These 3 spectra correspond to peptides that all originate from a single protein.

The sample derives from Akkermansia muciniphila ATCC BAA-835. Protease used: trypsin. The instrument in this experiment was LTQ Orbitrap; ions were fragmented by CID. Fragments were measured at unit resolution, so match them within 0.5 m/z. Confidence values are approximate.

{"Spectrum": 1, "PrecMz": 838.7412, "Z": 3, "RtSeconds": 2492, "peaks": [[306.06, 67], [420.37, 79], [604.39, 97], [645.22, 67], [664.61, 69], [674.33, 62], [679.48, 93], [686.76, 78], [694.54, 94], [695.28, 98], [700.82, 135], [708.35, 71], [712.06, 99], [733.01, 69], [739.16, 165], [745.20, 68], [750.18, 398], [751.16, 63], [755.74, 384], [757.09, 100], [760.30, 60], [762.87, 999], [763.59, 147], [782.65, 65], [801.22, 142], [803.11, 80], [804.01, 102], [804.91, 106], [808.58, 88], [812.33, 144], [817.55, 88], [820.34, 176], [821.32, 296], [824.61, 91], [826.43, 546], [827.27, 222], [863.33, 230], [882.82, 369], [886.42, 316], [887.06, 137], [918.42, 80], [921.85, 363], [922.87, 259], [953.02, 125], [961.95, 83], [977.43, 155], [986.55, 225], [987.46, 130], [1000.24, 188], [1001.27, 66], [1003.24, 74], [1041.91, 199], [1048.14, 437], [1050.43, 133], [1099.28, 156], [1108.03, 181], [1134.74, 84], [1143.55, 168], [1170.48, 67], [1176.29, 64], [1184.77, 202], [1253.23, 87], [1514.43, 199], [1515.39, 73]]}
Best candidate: LDADQEAVYHC[Carbamidomethyl]LVHIASGDSSVK
Confidence: very high, 99%
Annotation:
mz,ion
750.18,y8
863.33,y9
1000.24,y10
686.76,y13^2+
755.74,y14^2+
886.42,y16^2+
921.85,y17^2+
986.55,y18^2+
1050.43,y19^2+
700.82,y19^3+
1108.03,y20^2+
739.16,y20^3+
1143.55,y21^2+
762.87,y21^3+
801.22,y22^3+
708.35,b12^2+
1514.43,b13
826.43,b14^2+
882.82,b15^2+
918.42,b16^2+
961.95,b17^2+
1048.14,b19^2+
1134.74,b21^2+
1184.77,b22^2+
977.43,y18-H2O^2+
751.16,y8 iso1
1001.27,y10 iso1
1515.39,b13 iso1

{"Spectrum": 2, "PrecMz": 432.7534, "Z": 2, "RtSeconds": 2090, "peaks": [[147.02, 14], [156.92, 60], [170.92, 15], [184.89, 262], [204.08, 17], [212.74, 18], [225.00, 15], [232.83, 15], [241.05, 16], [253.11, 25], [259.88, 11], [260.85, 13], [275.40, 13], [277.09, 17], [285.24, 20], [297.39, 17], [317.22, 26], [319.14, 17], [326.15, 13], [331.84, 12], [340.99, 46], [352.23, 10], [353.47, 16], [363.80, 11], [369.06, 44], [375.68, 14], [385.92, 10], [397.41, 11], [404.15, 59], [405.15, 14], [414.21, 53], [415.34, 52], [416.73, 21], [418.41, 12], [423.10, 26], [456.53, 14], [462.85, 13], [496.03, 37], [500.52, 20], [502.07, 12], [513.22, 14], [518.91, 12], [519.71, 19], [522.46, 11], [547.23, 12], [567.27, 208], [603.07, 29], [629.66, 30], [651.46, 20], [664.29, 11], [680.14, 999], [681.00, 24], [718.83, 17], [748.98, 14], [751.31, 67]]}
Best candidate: LALAWYK
Confidence: high, 95%
Annotation:
mz,ion
496.03,y3
567.27,y4
680.14,y5
751.31,y6
184.89,b2
369.06,b4
156.92,a2
681.00,y5 iso1

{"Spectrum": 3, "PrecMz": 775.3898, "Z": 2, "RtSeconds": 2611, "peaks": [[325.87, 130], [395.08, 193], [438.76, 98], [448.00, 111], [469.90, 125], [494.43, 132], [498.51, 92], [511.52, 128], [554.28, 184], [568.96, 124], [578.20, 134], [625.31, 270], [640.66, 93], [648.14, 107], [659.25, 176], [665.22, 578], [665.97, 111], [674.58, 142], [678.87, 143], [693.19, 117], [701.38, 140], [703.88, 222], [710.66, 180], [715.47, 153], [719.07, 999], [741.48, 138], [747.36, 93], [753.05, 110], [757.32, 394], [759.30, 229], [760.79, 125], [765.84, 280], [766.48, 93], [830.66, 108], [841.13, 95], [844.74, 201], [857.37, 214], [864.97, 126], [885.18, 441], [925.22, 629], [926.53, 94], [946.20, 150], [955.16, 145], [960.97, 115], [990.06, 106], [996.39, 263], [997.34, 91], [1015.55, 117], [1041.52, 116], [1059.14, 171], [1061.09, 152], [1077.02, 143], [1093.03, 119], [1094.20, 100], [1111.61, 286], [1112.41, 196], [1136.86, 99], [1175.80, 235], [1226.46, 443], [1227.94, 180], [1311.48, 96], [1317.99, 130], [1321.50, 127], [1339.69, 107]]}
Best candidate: LPLDDAFLSSMQGR
Confidence: very high, 99%
Annotation:
mz,ion
578.20,y5
665.22,y6
925.22,y8
996.39,y9
1111.61,y10
1226.46,y11
1339.69,y12
719.07,y13^2+
554.28,b5
625.31,b6
885.18,b8
648.14,y6-NH3
1321.50,y12-H2O
1041.52,b10-H2O
766.48,precursor-H2O^2+
997.34,y9 iso1

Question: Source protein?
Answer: Glucose-6-phosphate isomerase (pgi, B2UNS2).

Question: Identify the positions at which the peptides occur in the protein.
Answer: LPLDDAFLSSMQGR (26-39), LALAWYK (277-283), LDADQEAVYHCLVHIASGDSSVK (478-500).

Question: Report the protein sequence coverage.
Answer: Sequence coverage: 44/515 residues, 9%.